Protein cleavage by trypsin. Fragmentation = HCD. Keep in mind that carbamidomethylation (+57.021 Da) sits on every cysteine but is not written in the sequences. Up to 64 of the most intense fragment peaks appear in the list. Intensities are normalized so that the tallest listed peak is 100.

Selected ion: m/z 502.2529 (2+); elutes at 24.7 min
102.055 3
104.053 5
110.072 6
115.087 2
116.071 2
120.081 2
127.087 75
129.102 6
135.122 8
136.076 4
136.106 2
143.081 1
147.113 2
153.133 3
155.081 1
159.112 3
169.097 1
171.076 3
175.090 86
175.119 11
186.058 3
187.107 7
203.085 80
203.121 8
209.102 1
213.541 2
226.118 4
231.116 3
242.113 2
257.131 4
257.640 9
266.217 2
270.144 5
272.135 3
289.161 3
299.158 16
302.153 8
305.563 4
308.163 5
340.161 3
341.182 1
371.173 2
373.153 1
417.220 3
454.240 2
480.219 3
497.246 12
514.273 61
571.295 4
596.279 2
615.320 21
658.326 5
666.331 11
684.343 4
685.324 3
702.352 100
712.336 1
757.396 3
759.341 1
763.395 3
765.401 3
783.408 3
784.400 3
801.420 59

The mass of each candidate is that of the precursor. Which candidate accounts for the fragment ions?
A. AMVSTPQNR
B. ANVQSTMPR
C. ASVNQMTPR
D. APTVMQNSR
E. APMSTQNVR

A; AMVSTPQNR.

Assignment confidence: high
Peak assignments: 175.119: y1, 289.161: y2, 417.220: y3, 514.273: y4, 257.640: y4^2+, 615.320: y5, 308.163: y5^2+, 702.352: y6, 801.420: y7, 203.085: b2, 302.153: b3, 272.135: y2-NH3, 497.246: y4-NH3, 299.158: y5-H2O^2+, 684.343: y6-H2O, 685.324: y6-NH3, 783.408: y7-H2O, 784.400: y7-NH3, 371.173: b4-H2O, 175.090: a2, 159.112: int(VS-CO), 169.097: int(VS-H2O), 187.107: int(VS), 203.121: int(MV-CO), 226.118: int(PQ), 231.116: int(MV), 340.161: int(PQN), 104.053: Imm-M